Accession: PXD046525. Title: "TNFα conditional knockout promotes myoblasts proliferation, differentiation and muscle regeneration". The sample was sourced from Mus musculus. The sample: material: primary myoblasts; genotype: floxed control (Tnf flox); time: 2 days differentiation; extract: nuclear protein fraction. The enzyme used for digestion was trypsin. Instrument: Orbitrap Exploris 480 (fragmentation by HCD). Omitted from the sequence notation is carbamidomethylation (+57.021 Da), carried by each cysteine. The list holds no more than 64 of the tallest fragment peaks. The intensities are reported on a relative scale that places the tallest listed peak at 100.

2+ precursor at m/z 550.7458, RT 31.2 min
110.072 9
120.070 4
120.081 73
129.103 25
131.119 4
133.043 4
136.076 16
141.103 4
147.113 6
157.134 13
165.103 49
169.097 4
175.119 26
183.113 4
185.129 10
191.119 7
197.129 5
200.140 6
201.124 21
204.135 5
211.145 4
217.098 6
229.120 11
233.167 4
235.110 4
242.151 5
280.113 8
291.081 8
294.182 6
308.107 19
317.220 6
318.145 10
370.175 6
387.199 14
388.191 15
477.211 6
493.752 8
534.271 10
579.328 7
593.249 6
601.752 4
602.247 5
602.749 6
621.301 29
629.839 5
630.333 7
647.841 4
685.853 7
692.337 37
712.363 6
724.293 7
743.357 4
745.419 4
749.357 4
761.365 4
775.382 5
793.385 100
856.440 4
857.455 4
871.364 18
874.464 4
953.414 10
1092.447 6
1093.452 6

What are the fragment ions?
y7 793.385, immonium F 120.081, y6 692.337, y5 621.301, y1 175.119, b2 308.107, y7-H2O 2+ 388.191, y3 387.199, y8 953.414, y4 534.271, a2 280.113, int SF-H2O 217.098, y8 2+ 477.211, y3-NH3 370.175, y7-H2O 775.382, int SF 235.110, immonium C(cam) 133.043

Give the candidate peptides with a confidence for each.
FCTASFPDR
Posterior probability: 99%

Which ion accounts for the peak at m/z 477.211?
m/z 477.211: y8 2+, the last 8 residues (CTASFPDR), charge 2+.